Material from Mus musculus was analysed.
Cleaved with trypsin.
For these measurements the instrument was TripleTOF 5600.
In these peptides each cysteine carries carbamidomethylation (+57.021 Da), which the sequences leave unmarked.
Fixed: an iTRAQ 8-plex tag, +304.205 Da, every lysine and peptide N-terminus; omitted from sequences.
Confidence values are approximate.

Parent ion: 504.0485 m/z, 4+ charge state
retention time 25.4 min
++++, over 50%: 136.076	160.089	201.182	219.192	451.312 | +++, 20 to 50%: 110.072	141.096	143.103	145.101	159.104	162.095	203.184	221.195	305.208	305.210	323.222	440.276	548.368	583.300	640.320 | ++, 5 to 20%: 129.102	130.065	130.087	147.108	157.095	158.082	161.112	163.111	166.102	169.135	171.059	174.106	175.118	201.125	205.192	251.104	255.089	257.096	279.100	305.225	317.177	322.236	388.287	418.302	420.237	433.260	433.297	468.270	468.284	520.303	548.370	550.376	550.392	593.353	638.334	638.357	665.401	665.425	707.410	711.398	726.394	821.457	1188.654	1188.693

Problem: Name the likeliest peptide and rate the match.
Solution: {"YDGLKYDVK": 0.99}

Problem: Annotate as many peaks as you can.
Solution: 136.076 imm(Y) | 305.210 tag ion | 440.276 a1 | 451.312 y1 | 468.270 b1 | 550.392 y2 | 583.300 b2 | 593.353 b5++ | 640.320 b3 | 665.425 y3 | 711.398 int(KYD)

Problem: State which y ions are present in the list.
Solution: y1, y2 and y3.

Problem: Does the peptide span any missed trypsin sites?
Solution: Total missed: 1 (after K5).

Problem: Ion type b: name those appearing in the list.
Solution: b1, b2, b3 and b5.